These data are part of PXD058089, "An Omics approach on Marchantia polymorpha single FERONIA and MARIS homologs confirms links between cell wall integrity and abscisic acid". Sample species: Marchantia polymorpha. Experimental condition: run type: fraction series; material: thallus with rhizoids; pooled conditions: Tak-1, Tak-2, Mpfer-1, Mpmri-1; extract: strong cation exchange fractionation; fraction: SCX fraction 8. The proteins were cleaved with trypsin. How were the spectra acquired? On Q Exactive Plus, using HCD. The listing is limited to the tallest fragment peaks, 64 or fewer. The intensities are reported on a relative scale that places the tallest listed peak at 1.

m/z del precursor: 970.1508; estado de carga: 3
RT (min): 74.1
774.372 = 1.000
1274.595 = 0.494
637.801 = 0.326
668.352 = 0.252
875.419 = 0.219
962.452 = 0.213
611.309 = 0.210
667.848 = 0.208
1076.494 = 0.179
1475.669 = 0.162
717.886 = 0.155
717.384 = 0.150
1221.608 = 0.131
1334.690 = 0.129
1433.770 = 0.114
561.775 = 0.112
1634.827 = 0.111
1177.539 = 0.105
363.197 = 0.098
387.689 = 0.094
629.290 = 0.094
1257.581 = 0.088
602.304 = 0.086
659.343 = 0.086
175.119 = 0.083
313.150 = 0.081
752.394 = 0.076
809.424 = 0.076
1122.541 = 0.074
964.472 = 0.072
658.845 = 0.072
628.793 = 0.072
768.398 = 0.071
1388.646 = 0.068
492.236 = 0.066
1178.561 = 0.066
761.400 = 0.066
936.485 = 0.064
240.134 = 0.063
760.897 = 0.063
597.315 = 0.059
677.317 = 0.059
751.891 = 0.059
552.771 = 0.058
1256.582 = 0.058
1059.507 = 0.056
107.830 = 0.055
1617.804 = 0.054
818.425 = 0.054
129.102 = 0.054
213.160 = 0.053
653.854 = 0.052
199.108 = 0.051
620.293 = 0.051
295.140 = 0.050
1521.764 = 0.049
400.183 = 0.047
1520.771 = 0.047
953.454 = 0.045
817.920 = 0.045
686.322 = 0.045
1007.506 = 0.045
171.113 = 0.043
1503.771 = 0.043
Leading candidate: EKEAVEHIADVLVSNPTNSTPGQESTR (prob. 0.98)
Mods: none
Molecular formula: C121H198N36O47
Calculated mass: 2907.4210 Da
Precursor error: +3.3 ppm
Cleavages seen: 18 of 26
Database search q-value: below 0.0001
Assignments:
175.12,y1
363.20,y3
492.24,y4
620.29,y5
677.32,y6
774.37,y7
387.69,y7(2+)
875.42,y8
962.45,y9
1076.49,y10
1177.54,y11
1274.60,y12
637.80,y12(2+)
1388.65,y13
1475.67,y14
936.49,b8
1007.51,b9
1122.54,b10
561.78,b10(2+)
1221.61,b11
611.31,b11(2+)
1334.69,b12
667.85,b12(2+)
1433.77,b13
717.38,b13(2+)
760.90,b14(2+)
1634.83,b15
817.92,b15(2+)
1256.58,y12-H2O
628.79,y12-H2O(2+)
629.29,y12-NH3(2+)
240.13,b2-H2O
552.77,b10-H2O(2+)
602.30,b11-H2O(2+)
658.85,b12-H2O(2+)
659.34,b12-NH3(2+)
1503.77,b14-NH3
751.89,b14-H2O(2+)
752.39,b14-NH3(2+)
1617.80,b15-NH3
1059.51,b20-NH3(2+)
964.47,p-NH3(3+)
171.11,int AV
199.11,int PT
213.16,int VL
295.14,int NPT-H2O
313.15,int NPT
400.18,int SNPT
668.35,b12(2+) 13C
717.89,b13(2+) 13C
761.40,b14(2+) 13C
818.43,b15(2+) 13C
1257.58,y12-H2O 13C